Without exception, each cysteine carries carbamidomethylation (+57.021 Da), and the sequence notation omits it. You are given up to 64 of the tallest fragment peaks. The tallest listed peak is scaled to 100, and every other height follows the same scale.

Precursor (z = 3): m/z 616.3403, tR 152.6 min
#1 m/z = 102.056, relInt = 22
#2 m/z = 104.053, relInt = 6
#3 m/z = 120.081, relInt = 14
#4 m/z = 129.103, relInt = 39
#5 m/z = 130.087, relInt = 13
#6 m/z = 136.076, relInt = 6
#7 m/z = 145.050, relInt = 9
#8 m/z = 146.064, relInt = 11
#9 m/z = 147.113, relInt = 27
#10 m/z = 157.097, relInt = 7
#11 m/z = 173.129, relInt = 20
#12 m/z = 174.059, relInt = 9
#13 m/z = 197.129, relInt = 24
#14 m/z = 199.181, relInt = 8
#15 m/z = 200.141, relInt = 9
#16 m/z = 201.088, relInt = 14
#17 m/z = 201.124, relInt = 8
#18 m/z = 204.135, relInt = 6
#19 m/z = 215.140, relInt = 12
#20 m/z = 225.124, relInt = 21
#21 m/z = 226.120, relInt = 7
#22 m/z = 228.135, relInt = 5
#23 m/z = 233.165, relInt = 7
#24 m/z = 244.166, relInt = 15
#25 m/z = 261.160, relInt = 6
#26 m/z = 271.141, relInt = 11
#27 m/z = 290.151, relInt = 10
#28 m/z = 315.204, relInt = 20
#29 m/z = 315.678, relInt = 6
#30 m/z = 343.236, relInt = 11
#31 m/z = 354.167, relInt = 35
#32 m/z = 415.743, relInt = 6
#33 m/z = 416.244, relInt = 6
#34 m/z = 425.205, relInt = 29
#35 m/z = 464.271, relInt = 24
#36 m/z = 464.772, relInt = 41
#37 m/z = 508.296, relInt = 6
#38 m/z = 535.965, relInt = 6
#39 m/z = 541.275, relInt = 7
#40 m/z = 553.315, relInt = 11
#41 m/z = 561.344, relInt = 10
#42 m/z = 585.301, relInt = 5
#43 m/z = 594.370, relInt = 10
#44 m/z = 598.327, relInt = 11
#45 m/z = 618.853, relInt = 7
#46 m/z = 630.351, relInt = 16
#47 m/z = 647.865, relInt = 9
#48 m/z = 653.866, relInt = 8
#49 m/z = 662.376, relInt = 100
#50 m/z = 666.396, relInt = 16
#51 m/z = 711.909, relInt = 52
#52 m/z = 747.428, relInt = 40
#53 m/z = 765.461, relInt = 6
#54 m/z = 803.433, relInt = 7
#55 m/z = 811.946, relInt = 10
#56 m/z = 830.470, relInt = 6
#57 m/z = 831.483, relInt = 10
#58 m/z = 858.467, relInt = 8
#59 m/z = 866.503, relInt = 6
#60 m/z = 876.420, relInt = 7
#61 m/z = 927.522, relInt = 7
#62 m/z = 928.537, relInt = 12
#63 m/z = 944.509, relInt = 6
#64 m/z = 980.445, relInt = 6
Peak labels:
147.11: y1 +K
553.32: y4 +YRS
666.40: y5 +L
765.46: y6 +V
866.50: y7 +T
561.34: y9++ +RV
618.85: y10++ +D
662.38: y11++ +S
711.91: y12++ +V
747.43: y13++ +A
811.95: y14++ +E
225.12: b2 +[Gln->pyro-Glu]-QL
354.17: b3 +E
425.21: b4 +A
129.10: y1-H2O
130.09: y1-NH3
653.87: y11-NH3++
803.43: y14-NH3++
197.13: a2
173.13: int. VT-CO
201.09: int. EA
201.12: int. VT
102.06: imm E
136.08: imm Y
Top hit: [Gln->pyro-Glu]-QLEAVSDRVTVLYRSK
Assignment confidence: very high, 99%
Calculated mass: 1845.9949 Da; Mass error: +2.3 ppm; Intensity explained: 57%; Bond coverage: 11 of 15; Source protein: Ubiquinone biosynthesis monooxygenase COQ6, mitochondrial (COQ6, Q9Y2Z9); Residues: 155-170; Stretches of unproven order: Q1-L2, R8-V9, Y13-S15

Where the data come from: The biological material was derived from Homo sapiens. Conditions of this sample: material: colorectal tissue, microdissected cells (FFPE); clinical group: cancer. The peptides come from proteins digested with trypsin. Fragmentation technique: HCD.